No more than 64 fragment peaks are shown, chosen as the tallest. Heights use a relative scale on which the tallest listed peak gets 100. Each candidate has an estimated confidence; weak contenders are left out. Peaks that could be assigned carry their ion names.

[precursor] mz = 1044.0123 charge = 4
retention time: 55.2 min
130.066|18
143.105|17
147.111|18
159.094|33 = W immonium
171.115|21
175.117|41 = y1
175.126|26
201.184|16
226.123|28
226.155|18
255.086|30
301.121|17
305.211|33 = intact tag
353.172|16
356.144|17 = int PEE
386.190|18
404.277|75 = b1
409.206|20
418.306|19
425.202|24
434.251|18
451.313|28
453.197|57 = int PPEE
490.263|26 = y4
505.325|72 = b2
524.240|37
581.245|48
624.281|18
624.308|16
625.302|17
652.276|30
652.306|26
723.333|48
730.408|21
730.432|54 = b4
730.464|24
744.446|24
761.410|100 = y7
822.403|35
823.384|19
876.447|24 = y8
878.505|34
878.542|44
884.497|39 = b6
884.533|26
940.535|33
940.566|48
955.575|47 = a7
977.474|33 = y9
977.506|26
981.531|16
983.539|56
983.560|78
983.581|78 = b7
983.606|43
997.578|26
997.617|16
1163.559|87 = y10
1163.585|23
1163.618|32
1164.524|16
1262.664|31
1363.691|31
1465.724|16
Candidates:
1. [iTRAQ8plex]-VTPQPGVPPEEAGAAVAAESSTGTWTTIWTDGLTSLDR	very likely, 90%
Modified residues: an iTRAQ 8-plex tag on the N-terminus | Elemental formula: C176[13C]7H286N47[15N]O63 | Share of listed intensity explained: 38% | Backbone bonds with an ion: 11 of 37 | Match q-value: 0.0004 | Protein: Ribulose bisphosphate carboxylase large chain (Ahy_A01g002343, A0A445EQR5) | Order not shown by the fragments: P3-Q4, P5-G6, P8-I28, G32-T34, S35-D37

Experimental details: In terms of species, the sample is from Arachis hypogaea. Sample conditions: run type: fraction series; material: shell; extract: high-pH reversed-phase peptide fraction; itraq channels: mixed treatment conditions. Protease: trypsin. Data were collected on TripleTOF 5600.